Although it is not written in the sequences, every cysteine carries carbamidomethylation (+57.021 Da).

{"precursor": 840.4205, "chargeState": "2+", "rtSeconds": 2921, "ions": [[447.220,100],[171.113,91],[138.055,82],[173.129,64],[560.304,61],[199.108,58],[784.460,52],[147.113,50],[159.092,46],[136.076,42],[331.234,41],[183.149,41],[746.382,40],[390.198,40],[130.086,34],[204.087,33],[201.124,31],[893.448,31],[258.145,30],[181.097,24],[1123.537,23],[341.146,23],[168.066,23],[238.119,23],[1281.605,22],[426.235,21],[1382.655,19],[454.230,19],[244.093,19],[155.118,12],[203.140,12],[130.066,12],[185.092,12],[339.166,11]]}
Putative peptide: LSPTGTTEFWLGNEK (confidence 0.99)
PTMs: none | Calculated monoisotopic mass: 1678.8203 Da | Precursor error: +3.7 ppm | Share of listed intensity explained: 64% | Bond coverage: 10 of 14 | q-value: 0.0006 | Measured neutral mass: 1678.826 Da | Cleavage: one end was not made by the enzyme | Stretches of unproven order: L1-S2, G5-T6, T7-E8, N13-E14
Matched peaks: {"y1+": 147.11, "y3+": 390.20, "y4+": 447.22, "y5+": 560.30, "y6+": 746.38, "y7+": 893.45, "y9+": 1123.54, "y11+": 1281.61, "y12+": 1382.66, "b2+": 201.12, "y1-NH3+": 130.09, "y2-H2O+": 258.15, "a2+": 173.13, "int. LG": 171.11, "int. PT-H2O": 181.10, "int. SP": 185.09, "int. PT": 199.11, "int. NE": 244.09, "imm W": 159.09}

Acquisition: The biological source of the sample is Equus caballus. Recorded for this sample: material: synovial fluid; health: osteoarthritis; extract: ProteoMiner low-abundance protein enrichment, on-bead tryptic digest. Protease: trypsin. MS used: Q Exactive.